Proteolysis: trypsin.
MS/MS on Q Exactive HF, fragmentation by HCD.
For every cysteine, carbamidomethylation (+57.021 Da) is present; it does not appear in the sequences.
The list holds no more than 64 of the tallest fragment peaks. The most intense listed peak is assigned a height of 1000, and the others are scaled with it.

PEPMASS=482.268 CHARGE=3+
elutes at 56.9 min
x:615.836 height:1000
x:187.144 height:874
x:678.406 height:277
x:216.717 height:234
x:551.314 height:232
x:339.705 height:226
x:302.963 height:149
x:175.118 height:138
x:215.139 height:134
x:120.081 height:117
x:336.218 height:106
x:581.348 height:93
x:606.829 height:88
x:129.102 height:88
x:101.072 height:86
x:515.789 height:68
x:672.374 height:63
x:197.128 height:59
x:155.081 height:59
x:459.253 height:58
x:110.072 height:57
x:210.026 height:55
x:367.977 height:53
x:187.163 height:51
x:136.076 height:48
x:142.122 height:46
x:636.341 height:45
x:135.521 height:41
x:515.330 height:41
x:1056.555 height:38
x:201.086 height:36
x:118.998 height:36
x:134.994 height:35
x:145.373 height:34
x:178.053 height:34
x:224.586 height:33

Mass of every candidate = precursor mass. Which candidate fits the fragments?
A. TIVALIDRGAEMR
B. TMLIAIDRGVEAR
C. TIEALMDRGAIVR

Choice C, TIEALMDRGAIVR. b and y ions that find a matching peak: 4 for A, 2 for B and 9 for C.

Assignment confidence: very strong, 99%
Peaks accounted for: y1 at 175.118, a2 at 187.144, b2-H2O at 197.128, int(EA) at 201.086, b2 at 215.139, y6 2+ at 336.218, y8 2+ at 459.253, y5 at 515.330, y9 2+ at 515.789, y10 2+ at 551.314, y11-H2O 2+ at 606.829, y11 2+ at 615.836, y12 2+ at 672.374